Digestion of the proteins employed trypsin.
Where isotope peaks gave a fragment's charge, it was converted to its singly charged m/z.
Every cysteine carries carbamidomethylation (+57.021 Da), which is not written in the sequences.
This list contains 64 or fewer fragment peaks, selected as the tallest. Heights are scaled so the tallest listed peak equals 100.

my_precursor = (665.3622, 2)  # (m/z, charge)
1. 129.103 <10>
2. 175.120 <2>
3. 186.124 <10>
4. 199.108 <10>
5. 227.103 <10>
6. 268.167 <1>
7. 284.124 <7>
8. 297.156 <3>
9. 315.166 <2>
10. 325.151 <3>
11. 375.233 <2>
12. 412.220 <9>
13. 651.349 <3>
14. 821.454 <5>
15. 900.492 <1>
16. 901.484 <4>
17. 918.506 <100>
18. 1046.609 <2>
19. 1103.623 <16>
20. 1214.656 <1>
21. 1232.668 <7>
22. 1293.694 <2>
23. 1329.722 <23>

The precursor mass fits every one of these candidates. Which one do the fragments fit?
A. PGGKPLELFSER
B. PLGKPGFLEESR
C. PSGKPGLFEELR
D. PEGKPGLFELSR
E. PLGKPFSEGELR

D. For the b and y ions, the match counts are 3 for A, 3 for B, 2 for C, 11 for D and 3 for E.

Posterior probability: 0.99
Assigned peaks:
m/z 175.120: y1
m/z 186.124: internal-GK
m/z 199.108: a2
m/z 227.103: b2
m/z 268.167: internal-PGL
m/z 284.124: b3
m/z 297.156: internal-EGK-H2O
m/z 315.166: internal-EGK
m/z 375.233: y3
m/z 412.220: b4
m/z 651.349: y5
m/z 821.454: y7
m/z 900.492: y8-H2O
m/z 901.484: y8-NH3
m/z 918.506: y8
m/z 1046.609: y9
m/z 1103.623: y10
m/z 1214.656: y11-H2O
m/z 1232.668: y11
m/z 1329.722: parent